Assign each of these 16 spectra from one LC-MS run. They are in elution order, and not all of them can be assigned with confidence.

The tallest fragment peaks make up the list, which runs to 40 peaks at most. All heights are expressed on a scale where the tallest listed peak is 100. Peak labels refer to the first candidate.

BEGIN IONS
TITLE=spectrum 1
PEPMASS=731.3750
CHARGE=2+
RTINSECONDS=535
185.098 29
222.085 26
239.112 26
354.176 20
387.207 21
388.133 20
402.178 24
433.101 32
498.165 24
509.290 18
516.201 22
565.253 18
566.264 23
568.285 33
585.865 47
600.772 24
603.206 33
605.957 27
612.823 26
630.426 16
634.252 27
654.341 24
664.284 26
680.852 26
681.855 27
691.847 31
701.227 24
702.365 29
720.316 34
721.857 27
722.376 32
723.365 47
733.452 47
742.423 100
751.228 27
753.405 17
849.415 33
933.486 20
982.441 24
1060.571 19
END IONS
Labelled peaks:
* 720.316 = y6
* 1060.571 = y9
* 680.852 = y11(2+)
* 239.112 = b2
* 402.178 = b3
* 742.423 = b6
* 722.376 = prec-H2O(2+)
* 565.253 = PHQMA internal
Assignment: THYKLVPHQMAH
Confidence in the match: 90%
PTMs: none
Residues whose order the peaks leave open: K4-V6, P7-H12

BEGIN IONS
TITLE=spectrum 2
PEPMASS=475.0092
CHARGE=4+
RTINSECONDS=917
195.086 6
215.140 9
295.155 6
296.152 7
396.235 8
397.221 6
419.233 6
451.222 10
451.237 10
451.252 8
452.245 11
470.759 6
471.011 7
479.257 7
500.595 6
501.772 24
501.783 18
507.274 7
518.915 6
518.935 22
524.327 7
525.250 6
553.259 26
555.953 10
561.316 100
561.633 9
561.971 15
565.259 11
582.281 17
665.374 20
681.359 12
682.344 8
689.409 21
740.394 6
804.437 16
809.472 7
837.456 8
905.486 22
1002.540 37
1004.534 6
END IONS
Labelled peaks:
* 561.316 = y5
* 689.409 = y6
* 804.437 = y7
* 905.486 = y8
* 1002.540 = y9
* 501.772 = y9(2+)
* 518.935 = y15(3+)
* 561.633 = y16(3+)
* 215.140 = b2
* 665.374 = b7
* 195.086 = GH internal
* 396.235 = PRAA internal
* 561.971 = y16(3+) iso1
Assignment: TIKGAGHMVPTDKPRAAF
Confidence in the match: 90%
PTMs: none
Protein match: Lysosomal protective protein (Ctsa, P16675)
Residues whose order the peaks leave open: T1-I2, G4-H7, M8-V9, P14-F18

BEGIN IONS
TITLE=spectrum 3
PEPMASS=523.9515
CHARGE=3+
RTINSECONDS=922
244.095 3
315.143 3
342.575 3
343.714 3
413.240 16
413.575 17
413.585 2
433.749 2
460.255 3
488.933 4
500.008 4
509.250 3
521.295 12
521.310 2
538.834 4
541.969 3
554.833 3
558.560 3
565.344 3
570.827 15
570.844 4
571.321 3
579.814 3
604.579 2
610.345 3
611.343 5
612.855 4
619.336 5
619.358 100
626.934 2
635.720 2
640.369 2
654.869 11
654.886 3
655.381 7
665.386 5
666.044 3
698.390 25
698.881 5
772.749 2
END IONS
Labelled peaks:
* 521.295 = y9(2+)
* 570.827 = y10(2+)
* 619.358 = y11(2+)
* 654.869 = y12(2+)
* 698.390 = y13(2+)
* 655.381 = y5-NH3
* 433.749 = y7-NH3(2+)
* 610.345 = y11-H2O(2+)
* 244.095 = b3-H2O
Assignment: SSSAPVASPNVRRLE
Confidence in the match: 90%
PTMs: none
Residues whose order the peaks leave open: A7-E15

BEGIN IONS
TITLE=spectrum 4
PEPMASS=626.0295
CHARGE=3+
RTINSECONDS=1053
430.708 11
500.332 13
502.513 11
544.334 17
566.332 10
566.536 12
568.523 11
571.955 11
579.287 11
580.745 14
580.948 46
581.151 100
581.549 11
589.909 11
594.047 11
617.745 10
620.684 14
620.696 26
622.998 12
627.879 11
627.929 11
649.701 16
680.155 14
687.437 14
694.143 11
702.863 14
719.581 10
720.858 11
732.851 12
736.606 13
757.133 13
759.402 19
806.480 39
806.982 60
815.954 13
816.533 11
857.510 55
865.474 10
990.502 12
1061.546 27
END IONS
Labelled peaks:
* 687.437 = y6
* 500.332 = y9(2+)
* 806.480 = y15(2+)
* 579.287 = b5
* 990.502 = b9
* 1061.546 = b10
* 702.863 = b13(2+)
* 759.402 = b14(2+)
* 815.954 = b15(2+)
* 865.474 = b16(2+)
* 806.982 = y15(2+) iso1
Assignment: YTGTRPSNLAKNTILVK
Confidence in the match: 99%
PTMs: none
Residues whose order the peaks leave open: Y1-T2, G3-R5, P6-N8, N12-T13

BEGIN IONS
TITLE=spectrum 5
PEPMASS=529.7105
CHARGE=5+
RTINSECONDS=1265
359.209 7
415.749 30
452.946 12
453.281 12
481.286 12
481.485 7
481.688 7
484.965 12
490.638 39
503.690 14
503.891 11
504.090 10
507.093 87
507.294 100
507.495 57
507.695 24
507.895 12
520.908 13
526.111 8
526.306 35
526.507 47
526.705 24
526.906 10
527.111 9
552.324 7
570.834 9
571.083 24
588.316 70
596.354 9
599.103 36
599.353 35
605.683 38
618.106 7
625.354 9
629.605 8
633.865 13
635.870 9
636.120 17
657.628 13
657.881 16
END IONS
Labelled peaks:
* 415.749 = y6(2+)
* 452.946 = y10(3+)
* 490.638 = y11(3+)
* 588.316 = b10(2+)
* 605.683 = b15(3+)
* 526.111 = prec-H2O(5+)
* 526.306 = prec-NH3(5+)
* 453.281 = y10(3+) iso1
* 526.507 = prec-NH3(5+) iso1
* 526.705 = prec-NH3(5+) iso2
* 526.906 = prec-NH3(5+) iso3
Assignment: SFIRTLREGDLKRLEKRREEL
Confidence in the match: 60%
Other candidates: none of these 40%

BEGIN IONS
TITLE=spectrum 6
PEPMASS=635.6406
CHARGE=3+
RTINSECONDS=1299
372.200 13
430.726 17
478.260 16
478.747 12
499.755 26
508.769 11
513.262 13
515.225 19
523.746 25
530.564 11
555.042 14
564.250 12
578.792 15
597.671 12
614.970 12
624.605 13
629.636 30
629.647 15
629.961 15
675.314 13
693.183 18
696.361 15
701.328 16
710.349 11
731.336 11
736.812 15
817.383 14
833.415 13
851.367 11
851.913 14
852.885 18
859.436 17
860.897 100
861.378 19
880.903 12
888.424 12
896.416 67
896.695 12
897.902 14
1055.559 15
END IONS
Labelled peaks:
* 731.336 = y6
* 523.746 = y9(2+)
* 817.383 = y14(2+)
* 860.897 = y15(2+)
* 896.416 = y16(2+)
* 859.436 = b8
* 478.747 = b9(2+)
* 515.225 = y9-NH3(2+)
* 513.262 = b10-H2O(2+)
* 578.792 = b11-H2O(2+)
* 629.636 = prec-H2O(3+)
* 629.961 = prec-NH3(3+)
* 372.200 = ASGR internal
Assignment: IASGRPYNPSMSRPDAW
Confidence in the match: 90%
PTMs: none
Protein match: Betaine--homocysteine S-methyltransferase 1 (Bhmt, O35490)
Residues whose order the peaks leave open: G4-N8, S10-M11, S12-W17

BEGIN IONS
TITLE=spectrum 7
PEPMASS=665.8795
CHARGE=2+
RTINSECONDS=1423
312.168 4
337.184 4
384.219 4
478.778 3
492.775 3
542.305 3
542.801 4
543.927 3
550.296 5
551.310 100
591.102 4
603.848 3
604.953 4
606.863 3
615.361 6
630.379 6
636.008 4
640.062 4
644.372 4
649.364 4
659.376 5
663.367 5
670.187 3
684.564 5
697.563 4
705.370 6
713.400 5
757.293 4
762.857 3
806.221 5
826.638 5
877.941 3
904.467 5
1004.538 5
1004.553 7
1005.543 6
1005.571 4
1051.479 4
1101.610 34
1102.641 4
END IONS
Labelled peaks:
* 550.296 = y4
* 649.364 = y5
* 1004.553 = y10
* 1101.610 = y11
* 551.310 = y11(2+)
* 615.361 = y12(2+)
* 384.219 = b4
* 542.305 = y11-H2O(2+)
* 542.801 = y11-NH3(2+)
Assignment: TKPGGGALVFREV
Confidence in the match: 99%
PTMs: none
Protein match: N-acetylgalactosamine kinase (Galk2, Q68FH4)
Residues whose order the peaks leave open: G5-L8, F10-V13

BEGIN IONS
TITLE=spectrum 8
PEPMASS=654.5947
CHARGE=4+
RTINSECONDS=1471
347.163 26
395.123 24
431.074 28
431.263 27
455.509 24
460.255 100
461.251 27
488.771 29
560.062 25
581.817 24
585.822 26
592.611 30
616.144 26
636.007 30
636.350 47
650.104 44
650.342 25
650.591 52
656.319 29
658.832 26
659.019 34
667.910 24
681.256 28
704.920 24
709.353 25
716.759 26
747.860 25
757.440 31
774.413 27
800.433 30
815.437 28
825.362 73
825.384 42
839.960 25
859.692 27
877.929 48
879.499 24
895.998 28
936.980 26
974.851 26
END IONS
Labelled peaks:
* 347.163 = y3
* 460.255 = y4
* 825.384 = y7
* 877.929 = y15(2+)
* 431.263 = b7(2+)
* 488.771 = b8(2+)
* 895.998 = b15(2+)
* 636.007 = b16(3+)
* 774.413 = b13-NH3(2+)
* 650.104 = prec-H2O(4+)
* 650.342 = prec-NH3(4+)
* 650.591 = prec-NH3(4+) iso1
Assignment: FEKKSLKDTTEKELLDSYIDGR
Confidence in the match: 90%
PTMs: none
Protein match: Prothrombin (F2, P19221)
Residues whose order the peaks leave open: F1-K7, T9-L15, S17-Y18, D20-R22

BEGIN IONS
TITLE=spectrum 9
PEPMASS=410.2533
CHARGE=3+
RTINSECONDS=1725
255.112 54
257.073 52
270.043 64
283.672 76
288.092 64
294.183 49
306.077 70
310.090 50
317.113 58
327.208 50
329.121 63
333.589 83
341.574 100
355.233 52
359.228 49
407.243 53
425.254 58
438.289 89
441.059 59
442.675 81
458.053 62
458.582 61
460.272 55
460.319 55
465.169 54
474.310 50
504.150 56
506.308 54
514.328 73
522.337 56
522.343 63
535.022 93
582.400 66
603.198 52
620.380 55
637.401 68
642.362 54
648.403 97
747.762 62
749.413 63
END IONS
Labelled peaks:
* 294.183 = y2
* 648.403 = y5
* 438.289 = y7(2+)
* 522.337 = y9(2+)
Assignment: GQPAKVLQLFK
Confidence in the match: 90%
PTMs: none
Protein match: Complex III assembly factor LYRM7 (Lyrm7, Q9DA03)
Residues whose order the peaks leave open: G1-Q2, P3-A4, K5-V6, L7-L9, F10-K11

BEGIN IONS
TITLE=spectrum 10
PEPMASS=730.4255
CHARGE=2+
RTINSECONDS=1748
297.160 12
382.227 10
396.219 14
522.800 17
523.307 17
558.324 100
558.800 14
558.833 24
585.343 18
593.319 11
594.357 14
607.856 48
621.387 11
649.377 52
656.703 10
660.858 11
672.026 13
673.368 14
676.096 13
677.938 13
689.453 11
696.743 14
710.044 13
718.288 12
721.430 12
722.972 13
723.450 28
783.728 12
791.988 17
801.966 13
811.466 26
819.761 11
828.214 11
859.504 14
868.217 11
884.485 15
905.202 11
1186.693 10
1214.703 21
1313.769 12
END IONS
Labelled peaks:
* 811.466 = y8
* 649.377 = b6
* 859.504 = b8
* 522.800 = b10(2+)
* 558.324 = b11(2+)
* 1214.703 = b12
* 607.856 = b12(2+)
* 1313.769 = b13
* 621.387 = a6
Assignment: QRPAPVPLANAVVQ
Confidence in the match: 90%
PTMs: none
Protein match: MYG1 exonuclease (Myg1, Q9JK81)
Residues whose order the peaks leave open: Q1-V6, P7-L8, A9-N10

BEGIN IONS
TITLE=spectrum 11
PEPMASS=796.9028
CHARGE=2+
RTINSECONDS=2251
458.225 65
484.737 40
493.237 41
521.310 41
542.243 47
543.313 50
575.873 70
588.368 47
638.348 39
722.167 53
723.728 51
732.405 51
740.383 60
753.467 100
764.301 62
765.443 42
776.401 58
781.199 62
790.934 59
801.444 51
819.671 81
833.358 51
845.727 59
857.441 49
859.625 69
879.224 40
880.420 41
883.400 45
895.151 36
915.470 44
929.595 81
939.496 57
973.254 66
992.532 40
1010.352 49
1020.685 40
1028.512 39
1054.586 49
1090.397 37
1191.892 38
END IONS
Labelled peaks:
* 493.237 = y4
* 458.225 = b4
Assignment: SELQLSTGNGLFVNN
Confidence in the match: 60%
Other candidates: none of these 40%

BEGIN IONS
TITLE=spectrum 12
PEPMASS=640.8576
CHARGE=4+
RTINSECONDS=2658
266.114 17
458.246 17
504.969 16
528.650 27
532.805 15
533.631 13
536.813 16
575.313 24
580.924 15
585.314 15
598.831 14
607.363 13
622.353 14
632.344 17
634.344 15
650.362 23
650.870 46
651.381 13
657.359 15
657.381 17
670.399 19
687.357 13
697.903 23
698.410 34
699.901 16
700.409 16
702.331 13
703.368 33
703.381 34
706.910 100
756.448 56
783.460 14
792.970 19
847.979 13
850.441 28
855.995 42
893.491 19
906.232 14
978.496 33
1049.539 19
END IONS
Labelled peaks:
* 575.313 = y5
* 703.368 = y6
* 850.441 = y7
* 978.496 = y8
* 1049.539 = y9
* 650.362 = b12(2+)
* 706.910 = b13(2+)
* 756.448 = b14(2+)
* 855.995 = b16(2+)
* 622.353 = y11-H2O(2+)
* 697.903 = b13-H2O(2+)
* 783.460 = b15-NH3(2+)
* 698.410 = b13-H2O(2+) iso1
Assignment: SKNIKASEQILSLVAQFQNNSKL
Confidence in the match: 90%
PTMs: none
Protein match: Malonyl-CoA decarboxylase, mitochondrial (Mlycd, Q99J39)
Residues whose order the peaks leave open: S1-S12, N19-L23

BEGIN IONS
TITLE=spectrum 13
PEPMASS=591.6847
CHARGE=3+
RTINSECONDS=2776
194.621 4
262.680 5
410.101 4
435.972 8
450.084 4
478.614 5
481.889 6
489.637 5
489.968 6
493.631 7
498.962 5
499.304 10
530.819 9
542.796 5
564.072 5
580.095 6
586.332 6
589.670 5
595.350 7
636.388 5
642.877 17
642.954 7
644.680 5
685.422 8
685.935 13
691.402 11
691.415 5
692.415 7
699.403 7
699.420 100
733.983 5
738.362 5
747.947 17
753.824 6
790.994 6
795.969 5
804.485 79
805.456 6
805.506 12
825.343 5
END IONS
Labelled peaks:
* 586.332 = b11(2+)
* 642.877 = b12(2+)
* 699.420 = b13(2+)
* 747.947 = b14(2+)
* 804.485 = b15(2+)
* 795.969 = b15-NH3(2+)
Assignment: (pyro)-QILGQAKKHPSLIPLF
Confidence in the match: 90%
PTMs: cyclisation to pyroglutamate on the N-terminus
Protein match: Cytochrome c oxidase subunit NDUFA4 (Ndufa4, Q62425)
Residues whose order the peaks leave open: Q1-S11

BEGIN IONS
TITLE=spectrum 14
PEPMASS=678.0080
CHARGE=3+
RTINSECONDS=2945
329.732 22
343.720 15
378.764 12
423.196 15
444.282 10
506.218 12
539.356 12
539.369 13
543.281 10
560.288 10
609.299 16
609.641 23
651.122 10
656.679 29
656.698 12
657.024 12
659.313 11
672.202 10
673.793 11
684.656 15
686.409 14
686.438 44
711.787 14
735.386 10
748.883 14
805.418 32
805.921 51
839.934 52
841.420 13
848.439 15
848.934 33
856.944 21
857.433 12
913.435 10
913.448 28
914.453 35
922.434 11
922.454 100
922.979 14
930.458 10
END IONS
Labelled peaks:
* 423.196 = y4
* 673.793 = y12(2+)
* 539.369 = b5
* 686.438 = b6
* 343.720 = b6(2+)
* 748.883 = b13(2+)
* 805.418 = b14(2+)
* 848.934 = b15(2+)
* 922.454 = b16(2+)
* 839.934 = b15-H2O(2+)
* 913.448 = b16-H2O(2+)
* 656.679 = prec-CH4SO(3+)
* 805.921 = b14(2+) iso1
Assignment: GRLLVFPMDGSHWLSM(ox)LG
Confidence in the match: 90%
PTMs: oxidation on M16
Residues whose order the peaks leave open: G1-V5, P7-W13, L17-G18

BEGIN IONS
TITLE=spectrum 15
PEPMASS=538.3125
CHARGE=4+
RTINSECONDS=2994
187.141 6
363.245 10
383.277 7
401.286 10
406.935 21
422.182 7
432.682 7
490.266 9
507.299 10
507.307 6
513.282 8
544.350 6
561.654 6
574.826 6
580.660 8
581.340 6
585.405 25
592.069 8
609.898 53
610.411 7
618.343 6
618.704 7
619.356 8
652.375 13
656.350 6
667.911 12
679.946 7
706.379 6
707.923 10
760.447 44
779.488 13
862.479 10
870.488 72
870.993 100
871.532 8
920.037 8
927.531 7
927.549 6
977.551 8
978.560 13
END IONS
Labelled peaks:
* 401.286 = y3
* 585.405 = y5
* 779.488 = y7
* 609.898 = y11(2+)
* 406.935 = y11(3+)
* 760.447 = y13(2+)
* 507.299 = y13(3+)
* 561.654 = y14(3+)
* 870.488 = y15(2+)
* 580.660 = y15(3+)
* 977.551 = y17(2+)
* 383.277 = y3-H2O
* 706.379 = b13-NH3(2+)
* 870.993 = y15(2+) iso1
Assignment: PVTLGYWDIRGLGHAIRLL
Confidence in the match: 90%
PTMs: none
Protein match: Glutathione S-transferase Mu 6 (Gstm6, O35660)
Residues whose order the peaks leave open: P1-V2, T3-L4, W7-D8, I9-L12, G13-H14, A15-I16, R17-L19

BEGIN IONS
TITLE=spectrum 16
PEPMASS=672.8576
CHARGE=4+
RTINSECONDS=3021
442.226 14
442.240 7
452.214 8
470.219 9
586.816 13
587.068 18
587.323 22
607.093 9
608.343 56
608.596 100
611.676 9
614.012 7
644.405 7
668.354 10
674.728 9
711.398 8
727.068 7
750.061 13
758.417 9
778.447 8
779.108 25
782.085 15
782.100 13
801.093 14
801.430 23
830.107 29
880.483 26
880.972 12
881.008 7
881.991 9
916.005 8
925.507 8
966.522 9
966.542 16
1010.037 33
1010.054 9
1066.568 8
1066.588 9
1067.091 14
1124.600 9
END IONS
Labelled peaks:
* 758.417 = y12(2+)
* 880.483 = y14(2+)
* 587.323 = y14(3+)
* 916.005 = y15(2+)
* 966.522 = y16(2+)
* 1010.037 = y17(2+)
* 1066.588 = y18(2+)
* 711.398 = y18(3+)
* 782.085 = y20(3+)
* 801.093 = y21(3+)
* 830.107 = y22(3+)
* 442.226 = b5
* 668.354 = prec-H2O(4+)
* 801.430 = y21(3+) iso1
* 1067.091 = y18(2+) iso1
Assignment: SLSGPDLSTALMHFRIFVGARIYH
Confidence in the match: 90%
PTMs: none
Protein match: Microsomal glutathione S-transferase 1 (Mgst1, Q91VS7)
Residues whose order the peaks leave open: S1-L2, L11-M12, H13-H24

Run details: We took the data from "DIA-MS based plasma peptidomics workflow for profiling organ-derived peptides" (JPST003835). Derived from Mus musculus. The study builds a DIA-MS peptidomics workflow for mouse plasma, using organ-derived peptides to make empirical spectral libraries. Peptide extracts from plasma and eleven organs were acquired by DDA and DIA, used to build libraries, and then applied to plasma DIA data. The analysis was done without digesting the sample with a protease. Run on timsTOF HT.